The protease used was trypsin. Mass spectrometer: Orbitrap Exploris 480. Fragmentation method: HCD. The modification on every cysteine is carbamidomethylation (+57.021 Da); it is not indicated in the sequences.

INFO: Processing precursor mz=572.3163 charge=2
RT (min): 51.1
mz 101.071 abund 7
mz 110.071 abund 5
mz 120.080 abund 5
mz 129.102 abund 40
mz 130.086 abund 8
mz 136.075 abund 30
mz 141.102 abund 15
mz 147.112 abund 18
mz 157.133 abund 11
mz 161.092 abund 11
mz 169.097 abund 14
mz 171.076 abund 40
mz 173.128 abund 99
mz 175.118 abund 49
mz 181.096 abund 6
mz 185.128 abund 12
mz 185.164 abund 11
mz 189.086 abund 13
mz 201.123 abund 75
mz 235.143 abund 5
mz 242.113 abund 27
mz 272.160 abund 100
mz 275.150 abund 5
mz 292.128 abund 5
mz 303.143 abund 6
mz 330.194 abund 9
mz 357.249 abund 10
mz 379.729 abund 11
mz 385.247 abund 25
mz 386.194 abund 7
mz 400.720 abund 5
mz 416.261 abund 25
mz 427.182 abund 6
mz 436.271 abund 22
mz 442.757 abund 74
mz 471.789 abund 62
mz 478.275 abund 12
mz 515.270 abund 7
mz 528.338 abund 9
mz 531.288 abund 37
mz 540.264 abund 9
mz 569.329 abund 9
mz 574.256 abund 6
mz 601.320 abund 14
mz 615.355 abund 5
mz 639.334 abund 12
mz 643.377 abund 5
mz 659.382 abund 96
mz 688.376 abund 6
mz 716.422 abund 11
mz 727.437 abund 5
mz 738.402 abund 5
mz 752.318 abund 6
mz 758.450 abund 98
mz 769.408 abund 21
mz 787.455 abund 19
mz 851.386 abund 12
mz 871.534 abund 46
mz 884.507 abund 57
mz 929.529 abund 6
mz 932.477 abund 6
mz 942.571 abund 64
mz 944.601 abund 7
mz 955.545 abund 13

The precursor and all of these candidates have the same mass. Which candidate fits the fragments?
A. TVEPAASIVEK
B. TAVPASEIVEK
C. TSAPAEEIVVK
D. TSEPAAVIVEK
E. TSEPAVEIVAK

Selected: C, TSAPAEEIVVK. Matched b and y ions: 3 for A, 3 for B, 8 for C, 5 for D and 4 for E.

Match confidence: very high
Fragment matches: {"y1-18": 129.10, "y1-17": 130.09, "y1": 147.11, "a2": 161.09, "b2-18": 171.08, "b2": 189.09, "b3-18": 242.11, "PAEE internal": 427.18, "y8^2+": 442.76, "y9^2+": 478.28, "PAEEI internal": 540.26, "PAEEIV internal": 639.33, "y6": 716.42, "y7": 787.46, "y8": 884.51, "y9": 955.55}
Probable co-eluting peptide: SLALVKDQLR, charge 2, m/z 571.85; its peaks: y1 175.12, b2 201.12, b3 272.16, b4 385.25, y3 416.26, y4 531.29, y5 659.38, b7 727.44, y6 758.45, y7 871.53, y8 942.57